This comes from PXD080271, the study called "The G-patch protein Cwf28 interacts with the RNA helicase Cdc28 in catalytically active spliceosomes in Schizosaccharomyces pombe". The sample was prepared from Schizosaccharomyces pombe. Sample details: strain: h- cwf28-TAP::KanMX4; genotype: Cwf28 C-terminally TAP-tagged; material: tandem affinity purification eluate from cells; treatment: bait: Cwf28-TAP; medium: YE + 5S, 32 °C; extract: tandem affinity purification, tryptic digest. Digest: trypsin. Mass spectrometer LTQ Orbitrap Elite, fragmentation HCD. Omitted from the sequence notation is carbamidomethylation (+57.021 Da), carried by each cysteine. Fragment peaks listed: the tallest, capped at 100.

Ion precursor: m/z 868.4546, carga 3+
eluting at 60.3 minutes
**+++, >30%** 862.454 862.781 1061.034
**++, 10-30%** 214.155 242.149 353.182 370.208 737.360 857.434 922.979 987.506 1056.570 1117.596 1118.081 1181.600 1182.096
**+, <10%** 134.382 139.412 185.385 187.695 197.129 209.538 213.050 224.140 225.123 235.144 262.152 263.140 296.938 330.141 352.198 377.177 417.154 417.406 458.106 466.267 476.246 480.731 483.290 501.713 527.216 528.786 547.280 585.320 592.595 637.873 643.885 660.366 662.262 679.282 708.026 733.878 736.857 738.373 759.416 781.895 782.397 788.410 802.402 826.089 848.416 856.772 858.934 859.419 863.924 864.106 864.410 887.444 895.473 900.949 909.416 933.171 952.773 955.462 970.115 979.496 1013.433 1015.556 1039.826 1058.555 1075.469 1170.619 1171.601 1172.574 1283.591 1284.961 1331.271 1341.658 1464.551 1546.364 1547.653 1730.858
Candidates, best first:
  QLQIFEGAIHGQEHNLLGVAWSR, 90%
Calculated mass: 2602.3405 Da
Precursor error: +0.6 ppm
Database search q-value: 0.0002
Protein match: Pre-mRNA-splicing factor cwf17 (cwf17, O94620)
Taxon: Schizosaccharomyces pombe
Measured neutral mass: 2602.342 Da
Order taken from the database: Q1-L2, G7-A8, G11-H14, N15-W21, S22-R23
Ions assigned: 214.155 = a2; 224.140 = b2-18; 225.123 = b2-17; 242.149 = b2; 262.152 = y2; 352.198 = b3-18; 353.182 = b3-17; 370.208 = b3; 466.267 = b4-17; 483.290 = b4; 733.878 = y13^2+; 759.416 = b6; 802.402 = y14^2+; 858.934 = y15^2+; 862.454 = precursor-18^3+; 862.781 = precursor-17^3+; 922.979 = y17^2+; 987.506 = y18^2+; 1015.556 = y9; 1061.034 = y19^2+; 1117.596 = y20^2+; 1171.601 = b21^2+; 1181.600 = y21^2+; 1182.096 = y21^2+ isotope